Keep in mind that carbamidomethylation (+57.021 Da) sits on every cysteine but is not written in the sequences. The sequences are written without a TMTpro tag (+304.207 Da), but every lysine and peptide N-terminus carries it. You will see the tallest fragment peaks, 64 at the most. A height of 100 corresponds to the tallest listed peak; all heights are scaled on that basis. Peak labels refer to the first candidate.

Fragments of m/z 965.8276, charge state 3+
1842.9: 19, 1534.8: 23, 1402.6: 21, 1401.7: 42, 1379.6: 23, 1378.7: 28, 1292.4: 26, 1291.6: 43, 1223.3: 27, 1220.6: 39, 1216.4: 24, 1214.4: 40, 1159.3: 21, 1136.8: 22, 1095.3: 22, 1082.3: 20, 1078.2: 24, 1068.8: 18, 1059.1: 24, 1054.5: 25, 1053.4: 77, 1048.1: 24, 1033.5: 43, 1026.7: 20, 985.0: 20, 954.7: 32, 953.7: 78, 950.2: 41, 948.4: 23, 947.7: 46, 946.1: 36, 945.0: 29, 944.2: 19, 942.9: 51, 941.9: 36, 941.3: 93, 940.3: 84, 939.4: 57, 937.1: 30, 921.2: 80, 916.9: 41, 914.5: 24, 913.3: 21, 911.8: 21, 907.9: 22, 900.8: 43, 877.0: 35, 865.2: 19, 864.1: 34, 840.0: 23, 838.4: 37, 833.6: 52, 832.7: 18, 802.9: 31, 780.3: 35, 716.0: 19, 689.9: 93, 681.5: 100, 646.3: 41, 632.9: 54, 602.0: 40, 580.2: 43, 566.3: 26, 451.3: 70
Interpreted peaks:
451.3 → y1
580.2 → y2
681.5 → y3
780.3 → y4
940.3 → y5
1053.4 → y6
716.0 → y9++
802.9 → y11++
838.4 → y12++
833.6 → b5
1220.6 → b9
1291.6 → b10
646.3 → b10++
1378.7 → b11
689.9 → b11++
1842.9 → b15
1223.3 → b20++
1534.8 → b13-H3PO4
1054.5 → y6 13C
1292.4 → b10 13C
1379.6 → b11 13C
Proposed sequence: DNVSLSQTAASSS(+79.97)PILCVTEK - probable, 90%; or DNVSLSQTAASS(+79.97)SPILCVTEK - outside chance, 5%
These differ only in where the modification sits.
PTMs: phosphorylation on S13; Elemental formula: C107[13C]14H206N27[15N]4O45PS; Precursor mass error: +0.6 ppm; Intensity explained: 39%; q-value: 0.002; Measured neutral mass: 2894.461 Da; Residues the ladder does not order: D1-L5, S6-A9, S13-I15

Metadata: The origin of the sample is Mus musculus. The study asks which genetic factors drive protein phosphorylation across genetically diverse mice. Heart, kidney and liver from one male and one female mouse of each of 58 Collaborative Cross strains were profiled for proteins, phosphopeptides and transcripts. Phosphorylation QTL were mapped and mediation analysis identified kinases and other regulators. Each run is a TMT multiplex of many mice. Sample details: strain: Collaborative Cross strains (mixed in multiplex); material: kidney; treatment: fasted 6 hours; extract: Fe-NTA phosphopeptide enrichment; multiplexed samples: male and female mice of 58 Collaborative Cross strains plus pooled reference. Digestion enzyme: Lys-C. Fragmentation mode: CID. Low-resolution MS/MS; allow 0.5 m/z on fragment masses.